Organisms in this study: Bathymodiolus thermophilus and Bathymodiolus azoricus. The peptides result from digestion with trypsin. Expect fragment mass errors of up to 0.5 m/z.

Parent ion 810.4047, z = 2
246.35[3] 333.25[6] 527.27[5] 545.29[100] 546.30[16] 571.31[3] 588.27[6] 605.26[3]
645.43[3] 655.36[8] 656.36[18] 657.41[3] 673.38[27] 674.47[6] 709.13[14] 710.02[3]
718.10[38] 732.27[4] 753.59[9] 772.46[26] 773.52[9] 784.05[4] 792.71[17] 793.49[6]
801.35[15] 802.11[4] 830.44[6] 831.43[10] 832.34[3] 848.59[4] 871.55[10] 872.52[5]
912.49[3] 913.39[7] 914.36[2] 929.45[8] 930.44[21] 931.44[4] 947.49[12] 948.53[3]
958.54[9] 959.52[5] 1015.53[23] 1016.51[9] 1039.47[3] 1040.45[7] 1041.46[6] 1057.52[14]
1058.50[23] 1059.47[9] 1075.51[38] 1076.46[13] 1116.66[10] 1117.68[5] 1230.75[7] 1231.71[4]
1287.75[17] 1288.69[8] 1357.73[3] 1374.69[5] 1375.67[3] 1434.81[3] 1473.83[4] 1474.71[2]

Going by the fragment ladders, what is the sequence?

A precursor at m/z 810.4047 with charge 2+ means a neutral mass of 1618.795 Da.

The y ladder begins at 19.018 (water plus a proton) and is read from the C-terminus:
y2 246.35: +227.33 = a gap that could be A + R, or K/Q + V, or L/I + N
y 545.29: +298.94 = a gap that could be L/I + W
y 673.38: +128.09 = K/Q
y 772.46: +99.08 = V
y 871.55: +99.09 = V
y 958.54: +86.99 = S
y 1015.53: +56.99 = G
y 1116.66: +101.13 = T
y 1230.75: +114.09 = N
y 1287.75: +57.00 = G
y 1434.81: +147.06 = F
Step from the last y ion to MH+: 184.99 = a gap that could be A + N, or G + K/Q

b series, N-terminal residue first, counted from a proton (1.007):
b 333.25: +332.24 = an unread stretch
b 605.26: +272.01 = an unread stretch
b 947.49: +342.23 = a gap that could be R + W
b 1075.51: +128.02 = K/Q
b 1374.69: +299.18 = a gap that could be L/I + W
b 1473.83: +99.14 = V
Whole peptide (MH+, less water) minus the last b ion: 127.96 = K/Q

Reading, N- to C-terminus: <gap 184.99>FGNTGSVV(K/Q)<gap 299.18>V(K/Q) (unresolved stretches are given as masses).

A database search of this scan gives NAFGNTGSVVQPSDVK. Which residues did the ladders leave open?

- NA: calculated 185.080, observed 184.99
- PSD: calculated 299.112, observed 299.18
Calculated mass 1618.795 Da; observed 1618.795 Da.

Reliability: very high, 99%
Identified fragments: 246.35 (y2); 333.25 (b3); 527.27 (y5-H2O); 545.29 (y5); 546.30 (y5 13C); 588.27 (b6-NH3); 605.26 (b6); 645.43 (b7-NH3); 655.36 (y6-H2O); 656.36 (y6-NH3); 657.41 (y6-NH3 13C); 673.38 (y6); 674.47 (y6 13C); 709.13 (y14-H2O²⁺); 718.10 (y14²⁺); 732.27 (b8-NH3); 753.59 (y15²⁺); 772.46 (y7); 773.52 (y7 13C); 801.35 (precursor-H2O²⁺); 830.44 (b9-H2O); 831.43 (b9-NH3); 832.34 (b9-NH3 13C); 871.55 (y8); 872.52 (y8 13C); 929.45 (b10-H2O); 930.44 (b10-NH3); 931.44 (b10-NH3 13C); 947.49 (b10); 948.53 (b10 13C); 958.54 (y9); 959.52 (y9 13C); 1015.53 (y10); 1016.51 (y10 13C); 1057.52 (b11-H2O); 1058.50 (b11-NH3); 1059.47 (b11-NH3 13C); 1075.51 (b11); 1076.46 (b11 13C); 1116.66 (y11); 1117.68 (y11 13C); 1230.75 (y12); 1287.75 (y13); 1288.69 (y13 13C); 1357.73 (b14-NH3); 1374.69 (b14); 1375.67 (b14 13C); 1434.81 (y14); 1473.83 (b15); 1474.71 (b15 13C)